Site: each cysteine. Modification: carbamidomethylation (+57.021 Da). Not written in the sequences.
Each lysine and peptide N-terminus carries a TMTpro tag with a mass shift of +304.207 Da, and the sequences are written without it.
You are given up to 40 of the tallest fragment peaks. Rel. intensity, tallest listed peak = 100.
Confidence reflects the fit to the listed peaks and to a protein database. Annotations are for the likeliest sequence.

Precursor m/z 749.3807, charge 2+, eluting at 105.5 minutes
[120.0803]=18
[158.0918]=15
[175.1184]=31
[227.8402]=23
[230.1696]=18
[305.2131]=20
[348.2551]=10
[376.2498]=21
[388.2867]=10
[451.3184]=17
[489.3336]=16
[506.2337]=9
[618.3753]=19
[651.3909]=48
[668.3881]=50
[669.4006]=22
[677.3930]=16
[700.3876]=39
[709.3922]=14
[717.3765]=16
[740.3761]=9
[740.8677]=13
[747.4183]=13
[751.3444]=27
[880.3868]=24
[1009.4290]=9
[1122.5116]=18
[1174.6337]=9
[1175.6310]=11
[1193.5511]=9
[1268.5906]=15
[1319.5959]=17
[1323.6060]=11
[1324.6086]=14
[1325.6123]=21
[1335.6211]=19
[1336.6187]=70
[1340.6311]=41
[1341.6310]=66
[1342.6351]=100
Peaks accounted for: 175.1184 is y1+ +R, 751.3444 is y6+, 880.3868 is y7+ +E, 1009.4290 is y8+ +E, 1122.5116 is y9+ +L, 376.2498 is b1+ +A, 489.3336 is b2+ +L, 618.3753 is b3+ +E, 747.4183 is b4+ +E, 158.0918 is y1-NH3+, 506.2337 is y4-NH3+, 348.2551 is a1+, 740.3761 is parent-H2O++, 740.8677 is parent-NH3++, 120.0803 is imm F, 305.2131 is intact tag
Likeliest peptide: ALEENNNFSR
Conf.: 0.99
Lower-ranked matches: none
Molecular formula: C57[13C]7H101N17[15N]2O22; Matched intensity: 29%; Source protein: Stathmin-3 (STMN3, Q9NZ72); Residues: 121-130; Species: Homo sapiens; Precursor neutral mass: 1496.747 Da; Order not fixed by the main ion series: N5-S9

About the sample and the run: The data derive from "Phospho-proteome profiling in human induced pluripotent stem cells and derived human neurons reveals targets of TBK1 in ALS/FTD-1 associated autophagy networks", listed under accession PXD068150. Material from Homo sapiens was analysed. The sample: method: TMTpro 18-plex, Orbitrap HCD MS2. The protein sample was treated with trypsin for digestion. The spectra were recorded with HCD fragmentation.